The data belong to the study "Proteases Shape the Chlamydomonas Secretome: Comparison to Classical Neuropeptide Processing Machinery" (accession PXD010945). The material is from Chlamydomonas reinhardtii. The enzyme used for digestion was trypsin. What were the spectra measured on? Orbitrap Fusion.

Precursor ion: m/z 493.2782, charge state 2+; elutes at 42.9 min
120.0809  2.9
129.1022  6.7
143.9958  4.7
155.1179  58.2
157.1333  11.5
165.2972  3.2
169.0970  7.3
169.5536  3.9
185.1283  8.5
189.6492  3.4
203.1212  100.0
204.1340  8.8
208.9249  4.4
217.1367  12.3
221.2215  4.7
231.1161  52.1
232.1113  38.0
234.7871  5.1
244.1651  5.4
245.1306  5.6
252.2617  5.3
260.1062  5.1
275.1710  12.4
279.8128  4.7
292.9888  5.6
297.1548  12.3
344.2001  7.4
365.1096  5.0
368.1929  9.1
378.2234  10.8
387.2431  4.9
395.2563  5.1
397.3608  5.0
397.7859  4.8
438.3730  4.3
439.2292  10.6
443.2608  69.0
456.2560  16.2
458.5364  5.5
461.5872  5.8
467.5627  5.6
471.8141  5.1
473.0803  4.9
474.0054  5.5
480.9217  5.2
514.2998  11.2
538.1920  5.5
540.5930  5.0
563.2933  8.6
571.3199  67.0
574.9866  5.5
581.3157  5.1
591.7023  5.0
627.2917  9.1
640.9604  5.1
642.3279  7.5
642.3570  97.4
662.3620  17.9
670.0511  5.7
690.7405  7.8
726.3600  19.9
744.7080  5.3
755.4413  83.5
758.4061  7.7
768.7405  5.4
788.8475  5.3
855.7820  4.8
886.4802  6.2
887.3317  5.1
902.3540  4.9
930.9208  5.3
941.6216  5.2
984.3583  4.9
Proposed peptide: VMIAGAPAAGK (0.99)
Molecular formula: C43H76N12O12S
Cleavages seen: 8 of 10
Protein: adenylate kinase (CHLRE_12g494850v5, A8JDN2)
Precursor neutral mass: 984.542 Da
Stretches of unproven order: P7-A8, G10-K11
Ions assigned: 204.1340 = y2, 275.1710 = y3, 443.2608 = y5, 514.2998 = y6, 571.3199 = y7, 642.3570 = y8, 755.4413 = y9, 378.2234 = y9^2, 886.4802 = y10, 231.1161 = b2, 344.2001 = b3, 129.1022 = y1-H2O, 203.1212 = a2, 157.1333 = int(IA-CO), 169.0970 = int(AP), 185.1283 = int(IA), 217.1367 = int(MI-CO), 245.1306 = int(MI), 297.1548 = int(AGAP)